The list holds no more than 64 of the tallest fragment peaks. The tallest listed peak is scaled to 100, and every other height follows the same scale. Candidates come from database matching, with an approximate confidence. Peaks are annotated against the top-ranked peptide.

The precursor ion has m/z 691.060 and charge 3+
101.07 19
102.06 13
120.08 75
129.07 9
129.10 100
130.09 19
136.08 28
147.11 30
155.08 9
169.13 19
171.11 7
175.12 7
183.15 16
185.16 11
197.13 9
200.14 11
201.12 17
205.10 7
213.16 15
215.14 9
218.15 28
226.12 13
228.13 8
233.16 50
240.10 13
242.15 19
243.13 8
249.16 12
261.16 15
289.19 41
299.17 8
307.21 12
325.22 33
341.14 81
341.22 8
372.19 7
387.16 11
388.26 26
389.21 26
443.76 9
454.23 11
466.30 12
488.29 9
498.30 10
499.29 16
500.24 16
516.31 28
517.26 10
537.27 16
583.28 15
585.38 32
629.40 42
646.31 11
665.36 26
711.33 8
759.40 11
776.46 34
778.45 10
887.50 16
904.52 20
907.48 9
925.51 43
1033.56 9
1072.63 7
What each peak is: 101.07 immonium Q | 102.06 immonium E | 120.08 immonium F | 129.07 int(GA) | 129.10 y1-H2O | 130.09 y1-NH3 | 147.11 y1 | 155.08 int(PG) | 169.13 int(PV-CO) | 171.11 int(VA) | 197.13 int(PV) | 200.14 y2-H2O | 201.12 y2-NH3 | 215.14 int(LE-CO) | 218.15 y2 | 226.12 int(PGA) | 228.13 int(QV) | 233.16 a2 | 242.15 int(IQ) | 243.13 int(LE) | 261.16 b2 | 289.19 y3 | 299.17 int(QVA) | 325.22 int(KPV) | 341.14 int(PGAD) | 341.22 int(IQV) | 388.26 y4 | 389.21 int(QFI) | 454.23 int(PGADL) | 488.29 int(FIQV) | 499.29 y5-NH3 | 516.31 y5 | 537.27 int(PVPGAD) | 583.28 int(PGADLE) | 585.38 b5 | 629.40 y6 | 776.46 y7 | 887.50 y8-NH3 | 904.52 y8 | 925.51 b9 | 1033.56 y9
Proposed sequence: FIKPVPGADLEQFIQVAAK
Match confidence: high, 99%
Could also be: nothing close
Molecular formula: C98H155N23O26; Monoisotopic mass: 2070.1514 Da; Neutral mass: 2070.158 Da; Peptide ends: one end was not made by the enzyme

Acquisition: Organism of origin: Neurospora crassa. Recorded for this sample: strain: FGSC 2489; genotype: wild type; medium: Vogel's salts, pre-grown on 2% sucrose; treatment: glucomannodextrins; dose: 2 mM; time: 2 minute. Proteins were cut into peptides with trypsin. These spectra were measured on Q Exactive.